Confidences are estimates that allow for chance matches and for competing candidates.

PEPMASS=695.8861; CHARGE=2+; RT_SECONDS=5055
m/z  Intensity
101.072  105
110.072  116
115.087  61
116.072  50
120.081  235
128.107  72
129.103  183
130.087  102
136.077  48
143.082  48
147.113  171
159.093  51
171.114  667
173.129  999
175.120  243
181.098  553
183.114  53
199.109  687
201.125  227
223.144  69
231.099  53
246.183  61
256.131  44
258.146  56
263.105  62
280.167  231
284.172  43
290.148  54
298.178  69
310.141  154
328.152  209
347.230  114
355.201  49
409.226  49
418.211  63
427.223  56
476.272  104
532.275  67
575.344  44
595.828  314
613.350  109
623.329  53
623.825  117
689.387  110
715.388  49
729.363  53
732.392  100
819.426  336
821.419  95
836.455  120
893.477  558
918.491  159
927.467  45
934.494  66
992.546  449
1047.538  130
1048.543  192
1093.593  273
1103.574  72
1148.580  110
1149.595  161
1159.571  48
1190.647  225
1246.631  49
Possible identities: {"TVPTVGFNVETVK": "99%"}
Modified residues: none | Formula: C63H103N15O20 | Monoisotopic mass: 1389.7504 Da | Precursor error: +5.2 ppm | Intensity explained: 69% | Protein match: Arf3p (ARF3, A0A1D8PJ64) | Organism: Candida albicans | Observed mass: 1389.758 Da | Order not shown by the fragments: T1-V2
Peak assignments: a2+ (173.129), internal PT (199.109), internal PT-CO (171.114), y8+ (893.477), internal PT-H2O (181.098), y9+ (992.546), y7-NH3+ (819.426), y11++ (595.828), y10+ (1093.593), immonium F (120.081), b3-H2O+ (280.167), b2+ (201.125), y11+ (1190.647), y1-H2O+ (129.103), y1+ (147.113), y7+ (836.455), y3+ (347.230), y6+ (689.387), y4+ (476.272), y1-NH3+ (130.087), b3+ (298.178), internal VGFN (418.211), y2+ (246.183), internal TVG (258.146), internal ET (231.099), b2-H2O+ (183.114), internal PTVG (355.201), y5+ (575.344)
Likely also present: AAPTEVSSILEDR, 2+, precursor 694.36. Ions: b2+ (143.082), y1+ (175.120), y2+ (290.148), y4+ (532.275), y6+ (732.392), y8+ (918.491), y9+ (1047.538), y10+ (1148.580)

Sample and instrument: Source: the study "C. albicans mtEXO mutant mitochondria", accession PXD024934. Biological source: Candida albicans. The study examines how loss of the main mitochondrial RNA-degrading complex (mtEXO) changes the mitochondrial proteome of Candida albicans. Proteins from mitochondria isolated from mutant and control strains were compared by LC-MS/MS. The enzyme used for digestion was trypsin. These are HCD spectra acquired on LTQ Orbitrap Elite.